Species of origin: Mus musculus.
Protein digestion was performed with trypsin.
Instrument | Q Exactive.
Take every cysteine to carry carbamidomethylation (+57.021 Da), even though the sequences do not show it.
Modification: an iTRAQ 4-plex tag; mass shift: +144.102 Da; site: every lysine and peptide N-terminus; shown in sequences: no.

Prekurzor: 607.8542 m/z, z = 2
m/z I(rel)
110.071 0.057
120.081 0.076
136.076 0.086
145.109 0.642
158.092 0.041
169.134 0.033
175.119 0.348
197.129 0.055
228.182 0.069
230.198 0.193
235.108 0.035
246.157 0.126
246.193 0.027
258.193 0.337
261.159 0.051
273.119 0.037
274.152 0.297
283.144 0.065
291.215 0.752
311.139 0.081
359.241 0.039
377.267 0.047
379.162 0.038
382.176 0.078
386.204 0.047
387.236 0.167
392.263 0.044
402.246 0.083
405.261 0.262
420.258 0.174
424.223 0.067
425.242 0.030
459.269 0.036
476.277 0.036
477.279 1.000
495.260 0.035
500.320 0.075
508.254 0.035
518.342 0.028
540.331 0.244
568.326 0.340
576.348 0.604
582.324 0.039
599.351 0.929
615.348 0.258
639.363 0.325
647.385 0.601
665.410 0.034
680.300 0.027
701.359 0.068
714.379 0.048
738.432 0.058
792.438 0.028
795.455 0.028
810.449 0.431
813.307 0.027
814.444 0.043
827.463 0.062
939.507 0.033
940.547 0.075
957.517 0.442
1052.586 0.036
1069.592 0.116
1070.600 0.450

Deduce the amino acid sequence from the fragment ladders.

A neutral mass of 1213.694 Da follows from the precursor at m/z 607.8542 with charge 2+.

y series read C-terminus first; origin at water plus a proton (19.018):
y1 291.215: +272.197 = K(+144.10)
y2 420.258: +129.043 = E
y3 477.279: +57.021 = G
y4 576.348: +99.069 = V
y5 647.385: +71.037 = A
y6 810.449: +163.064 = Y
y7 957.517: +147.068 = F
The whole peptide (MH+) lies 257.18 above the last y ion, matching L/I with the terminal +144.10

We read the b series from the N-terminus, starting from a proton (1.007):
b1 258.193: +257.186 = L/I with the terminal +144.10
b2 405.261: +147.068 = F
b3 568.326: +163.065 = Y
b4 639.363: +71.037 = A
b5 738.432: +99.069 = V
b6 795.455: +57.023 = G
The whole peptide (MH+ - H2O) lies 401.24 above the last b ion, matching tentatively E + K(+144.10), order unknown

LFYAVGEK is the matched peptide, and its calculated mass is 1213.695 Da. The ladders do not distinguish L from I.

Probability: 0.99
Labelled peaks: 291.22 = y1 | 420.26 = y2 | 477.28 = y3 | 576.35 = y4 | 647.39 = y5 | 810.45 = y6 | 957.52 = y7 | 258.19 = b1 | 405.26 = b2 | 568.33 = b3 | 639.36 = b4 | 738.43 = b5 | 795.46 = b6 | 402.25 = y2-H2O | 459.27 = y3-H2O | 792.44 = y6-H2O | 939.51 = y7-H2O | 230.20 = a1 | 377.27 = a2 | 540.33 = a3 | 235.11 = internal YA | 283.14 = internal FY-CO | 311.14 = internal FY | 382.18 = internal FYA | 120.08 = imm. F | 136.08 = imm. Y | 145.11 = intact tag